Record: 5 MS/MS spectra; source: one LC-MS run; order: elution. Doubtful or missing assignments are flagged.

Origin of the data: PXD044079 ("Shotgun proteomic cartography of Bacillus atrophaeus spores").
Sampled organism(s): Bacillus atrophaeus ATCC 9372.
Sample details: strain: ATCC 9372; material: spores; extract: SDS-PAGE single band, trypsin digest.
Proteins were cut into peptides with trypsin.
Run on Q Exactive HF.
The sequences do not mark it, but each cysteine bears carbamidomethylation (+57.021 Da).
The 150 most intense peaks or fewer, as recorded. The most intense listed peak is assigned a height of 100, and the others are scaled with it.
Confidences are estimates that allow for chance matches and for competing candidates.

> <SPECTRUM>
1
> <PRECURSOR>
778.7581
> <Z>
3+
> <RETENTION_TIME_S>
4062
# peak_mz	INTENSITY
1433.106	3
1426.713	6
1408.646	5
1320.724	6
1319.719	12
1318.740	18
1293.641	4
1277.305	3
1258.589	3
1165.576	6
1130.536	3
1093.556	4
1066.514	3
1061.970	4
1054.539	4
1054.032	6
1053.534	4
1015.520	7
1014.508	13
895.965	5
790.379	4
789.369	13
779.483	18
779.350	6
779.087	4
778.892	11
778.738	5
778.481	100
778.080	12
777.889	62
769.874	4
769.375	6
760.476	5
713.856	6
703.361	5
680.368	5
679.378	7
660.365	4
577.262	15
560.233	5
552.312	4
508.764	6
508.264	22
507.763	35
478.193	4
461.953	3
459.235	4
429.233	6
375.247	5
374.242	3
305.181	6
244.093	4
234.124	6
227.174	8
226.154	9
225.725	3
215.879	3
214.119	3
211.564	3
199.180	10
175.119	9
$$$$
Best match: IISDLHVKPSIDPKQEIEDR isolated at M+2 (0.90)
Matched peaks: 175.119 y1, 199.180 a2, 226.154 internal KP, 227.174 b2, 429.233 b4, 459.235 y7++, 507.763 y8++, 508.264 y8++ M+1, 508.764 y8++ M+2, 679.378 b6, 713.856 y12++, 789.369 y6, 790.379 y6 M+1, 895.965 y15++, 1014.508 y8, 1015.520 y8 M+1, 1053.534 y18++, 1054.032 y18++ M+1, 1054.539 y18++ M+2, 1318.740 b12, 1426.713 y12

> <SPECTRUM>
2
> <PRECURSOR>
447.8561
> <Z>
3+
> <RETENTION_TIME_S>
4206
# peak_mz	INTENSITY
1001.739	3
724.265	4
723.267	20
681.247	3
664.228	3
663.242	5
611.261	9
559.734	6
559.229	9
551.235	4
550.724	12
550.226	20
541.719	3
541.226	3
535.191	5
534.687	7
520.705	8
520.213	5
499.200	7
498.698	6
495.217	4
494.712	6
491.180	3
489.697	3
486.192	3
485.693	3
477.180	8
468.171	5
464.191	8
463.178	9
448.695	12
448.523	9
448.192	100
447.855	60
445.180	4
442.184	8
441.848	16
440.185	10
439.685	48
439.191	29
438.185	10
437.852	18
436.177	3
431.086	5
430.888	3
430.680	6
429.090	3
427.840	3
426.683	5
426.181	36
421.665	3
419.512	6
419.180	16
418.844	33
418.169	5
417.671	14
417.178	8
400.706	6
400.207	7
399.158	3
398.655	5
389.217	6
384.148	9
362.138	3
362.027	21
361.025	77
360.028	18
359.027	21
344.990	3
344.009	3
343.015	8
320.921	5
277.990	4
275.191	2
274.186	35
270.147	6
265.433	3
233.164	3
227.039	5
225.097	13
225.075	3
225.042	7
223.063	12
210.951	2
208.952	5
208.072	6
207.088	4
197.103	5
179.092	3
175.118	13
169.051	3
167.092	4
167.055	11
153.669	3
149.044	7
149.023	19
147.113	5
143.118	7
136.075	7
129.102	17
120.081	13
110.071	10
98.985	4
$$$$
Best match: SHEVWFEDVR with a calcium ion in place of two protons (+37.947 Da); the site is not settled (0.90)
Matched peaks: 110.071 H immonium, 120.081 F immonium, 175.118 y1, 197.103 a2, 207.088 b2-H2O, 225.097 b2, 274.186 y2, 275.191 y2 M+1, 389.217 y3, 418.844 y9+++, 419.180 y9+++ M+1, 419.512 y9+++ M+2, 436.177 y6-H2O++, 441.848 parent-H2O+++, 442.184 parent-H2O+++ M+1, 445.180 y6++, 447.855 parent+++, 468.171 b7-H2O++, 477.180 b7++, 486.192 y7-NH3++, 494.712 y7++, 495.217 y7++ M+1, 534.687 b8++, 535.191 b8++ M+1, 550.226 y8-H2O++, 550.724 y8-H2O++ M+1, 559.229 y8++, 559.734 y8++ M+1

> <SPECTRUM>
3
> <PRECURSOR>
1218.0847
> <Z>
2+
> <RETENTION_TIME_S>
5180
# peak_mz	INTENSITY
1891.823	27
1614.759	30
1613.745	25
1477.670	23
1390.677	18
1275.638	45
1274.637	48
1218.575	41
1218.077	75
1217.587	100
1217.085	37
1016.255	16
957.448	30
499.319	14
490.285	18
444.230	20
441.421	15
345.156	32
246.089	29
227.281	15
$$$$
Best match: MNVVVNYHSDPSGAEETIETIK isolated at M+2 (0.85)
Matched peaks: 246.089 b2, 345.156 b3, 444.230 b4, 490.285 y4, 957.448 b8, 1274.637 y12, 1275.638 y12 M+1, 1613.745 y15, 1614.759 y15 M+1

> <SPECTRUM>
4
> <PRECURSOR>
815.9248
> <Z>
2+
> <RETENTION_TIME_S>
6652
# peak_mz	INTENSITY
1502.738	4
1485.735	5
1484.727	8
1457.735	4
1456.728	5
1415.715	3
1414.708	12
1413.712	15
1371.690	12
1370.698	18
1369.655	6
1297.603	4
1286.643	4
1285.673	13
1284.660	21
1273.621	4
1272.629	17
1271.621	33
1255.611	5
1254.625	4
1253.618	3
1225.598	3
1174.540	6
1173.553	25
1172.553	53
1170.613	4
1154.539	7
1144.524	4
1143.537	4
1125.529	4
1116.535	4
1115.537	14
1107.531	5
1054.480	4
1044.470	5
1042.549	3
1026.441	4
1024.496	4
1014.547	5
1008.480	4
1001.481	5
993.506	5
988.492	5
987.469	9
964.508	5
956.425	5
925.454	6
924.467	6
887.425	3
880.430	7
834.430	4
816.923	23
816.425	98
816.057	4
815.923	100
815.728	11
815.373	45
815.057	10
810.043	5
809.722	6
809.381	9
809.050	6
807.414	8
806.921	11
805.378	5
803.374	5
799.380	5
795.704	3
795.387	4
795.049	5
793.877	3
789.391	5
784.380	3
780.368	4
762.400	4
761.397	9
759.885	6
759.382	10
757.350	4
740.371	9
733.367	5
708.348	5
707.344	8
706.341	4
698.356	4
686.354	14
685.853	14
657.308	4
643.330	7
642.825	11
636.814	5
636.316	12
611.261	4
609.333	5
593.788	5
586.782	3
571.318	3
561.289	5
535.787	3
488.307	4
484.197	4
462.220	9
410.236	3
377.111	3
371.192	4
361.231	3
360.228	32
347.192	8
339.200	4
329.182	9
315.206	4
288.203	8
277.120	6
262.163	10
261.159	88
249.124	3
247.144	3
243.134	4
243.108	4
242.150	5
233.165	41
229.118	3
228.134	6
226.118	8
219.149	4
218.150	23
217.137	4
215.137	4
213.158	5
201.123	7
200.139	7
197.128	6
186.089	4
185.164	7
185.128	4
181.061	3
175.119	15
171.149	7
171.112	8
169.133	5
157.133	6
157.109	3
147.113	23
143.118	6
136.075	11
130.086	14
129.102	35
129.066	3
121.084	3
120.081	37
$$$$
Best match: no confident match

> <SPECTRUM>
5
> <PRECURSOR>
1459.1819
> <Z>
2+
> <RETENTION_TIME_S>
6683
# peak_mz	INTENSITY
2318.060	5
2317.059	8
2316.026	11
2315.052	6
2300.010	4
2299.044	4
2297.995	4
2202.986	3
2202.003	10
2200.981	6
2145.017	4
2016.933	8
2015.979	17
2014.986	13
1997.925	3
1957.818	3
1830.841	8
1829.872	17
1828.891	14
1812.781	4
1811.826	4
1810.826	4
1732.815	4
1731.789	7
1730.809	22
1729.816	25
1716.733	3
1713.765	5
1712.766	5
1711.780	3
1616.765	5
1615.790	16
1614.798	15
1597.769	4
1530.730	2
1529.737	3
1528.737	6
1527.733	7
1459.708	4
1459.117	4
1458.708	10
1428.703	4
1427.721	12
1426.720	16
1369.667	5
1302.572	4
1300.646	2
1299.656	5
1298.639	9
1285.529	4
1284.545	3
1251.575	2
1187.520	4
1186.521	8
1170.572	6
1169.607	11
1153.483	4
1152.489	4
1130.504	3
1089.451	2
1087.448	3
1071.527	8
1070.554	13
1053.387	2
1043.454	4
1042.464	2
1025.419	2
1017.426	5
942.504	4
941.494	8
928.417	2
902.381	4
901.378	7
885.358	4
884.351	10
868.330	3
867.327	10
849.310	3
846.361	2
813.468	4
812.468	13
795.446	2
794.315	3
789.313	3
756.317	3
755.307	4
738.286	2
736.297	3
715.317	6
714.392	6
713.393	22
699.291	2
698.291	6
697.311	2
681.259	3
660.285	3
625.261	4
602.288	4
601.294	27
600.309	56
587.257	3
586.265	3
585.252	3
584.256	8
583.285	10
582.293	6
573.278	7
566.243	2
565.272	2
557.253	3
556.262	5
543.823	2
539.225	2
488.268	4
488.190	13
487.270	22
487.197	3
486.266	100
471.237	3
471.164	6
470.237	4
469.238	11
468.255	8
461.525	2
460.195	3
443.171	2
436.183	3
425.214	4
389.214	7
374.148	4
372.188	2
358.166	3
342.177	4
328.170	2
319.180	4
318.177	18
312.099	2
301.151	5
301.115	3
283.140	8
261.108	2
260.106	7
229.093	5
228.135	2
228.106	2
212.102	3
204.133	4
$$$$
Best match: MQNNINGEWVDSTGAEVEEVINPANGK isolated at M+2 (0.99)
Matched peaks: 204.133 y2, 212.102 internal NP, 228.135 internal NI, 229.093 internal NN, 260.106 b2, 261.108 b2 M+1, 283.140 internal NPA, 301.115 internal NGE, 301.151 y3-NH3, 318.177 y3, 319.180 y3 M+1, 342.177 internal NNI, 372.188 y4-NH3, 374.148 b3, 389.214 y4, 460.195 a4, 469.238 y5-NH3, 470.237 internal QNNI, 471.164 b4-NH3, 486.266 y5, 487.270 y5 M+1, 488.190 b4, 583.285 y6-NH3, 584.256 b5-NH3, 600.309 y6, 697.311 b6-H2O, 698.291 b6-NH3, 699.291 b6-NH3 M+1, 713.393 y7, 714.392 y7 M+1, 715.317 b6, 755.307 b7-NH3, 756.317 b7-NH3 M+1, 795.446 y8-NH3, 812.468 y8, 813.468 y8 M+1, 884.351 b8-NH3, 885.358 b8-NH3 M+1, 901.378 b8, 902.381 b8 M+1, 941.494 y9, 942.504 y9 M+1, 1070.554 y10, 1087.448 b9, 1169.607 y11, 1186.521 b10, 1187.520 b10 M+1, 1284.545 b11-NH3, 1298.639 y12, 1369.667 y13, 1426.720 y14, 1427.721 y14 M+1, 1527.733 y15, 1528.737 y15 M+1, 1529.737 y15 M+2, 1530.730 y15 M+3, 1597.769 y16-NH3, 1614.798 y16, 1615.790 y16 M+1, 1711.780 y17-H2O, 1712.766 y17-NH3, 1713.765 y17-NH3 M+1, 1729.816 y17, 1730.809 y17 M+1, 1828.891 y18, 1957.818 b18-NH3, 1997.925 y19-NH3, 2014.986 y19, 2015.979 y19 M+1, 2297.995 b21-H2O, 2299.044 b21-NH3, 2315.052 y22, 2316.026 b21